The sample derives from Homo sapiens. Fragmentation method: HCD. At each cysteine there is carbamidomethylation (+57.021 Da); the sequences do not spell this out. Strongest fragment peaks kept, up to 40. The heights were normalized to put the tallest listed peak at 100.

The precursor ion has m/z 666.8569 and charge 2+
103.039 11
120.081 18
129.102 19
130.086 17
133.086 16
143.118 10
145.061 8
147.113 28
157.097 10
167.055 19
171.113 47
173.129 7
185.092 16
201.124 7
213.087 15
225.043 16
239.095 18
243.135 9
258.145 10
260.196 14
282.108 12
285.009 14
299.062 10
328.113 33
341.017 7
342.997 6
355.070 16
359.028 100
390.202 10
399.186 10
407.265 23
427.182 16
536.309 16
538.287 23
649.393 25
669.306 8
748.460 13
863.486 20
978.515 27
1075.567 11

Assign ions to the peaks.
b2: 171.113
int(PDD): 328.113
y1: 147.113
y8: 978.515
y5: 649.393
y9++: 538.287
y3: 407.265
y7: 863.486
y1-H2O: 129.102
immonium F: 120.081
y1-NH3: 130.086
int(PDDV): 427.182
int(SP): 185.092
y4: 536.309
int(PD): 213.087
y2: 260.196
y6: 748.460
y9: 1075.567
int(SP-CO): 157.097
b3: 258.145
int(LEF): 390.202
a2: 143.118
int(LE): 243.135
int(PDDVLE): 669.306
int(GS): 145.061

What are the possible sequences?
LGSPDDVLEFLK
Posterior probability: 99%

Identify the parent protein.
Fructose-1,6-bisphosphatase 1 (FBP1, P09467), residues 319 to 330.

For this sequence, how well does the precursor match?
Taking 666.8559 as the calculated m/z, the error equals +1.5 ppm.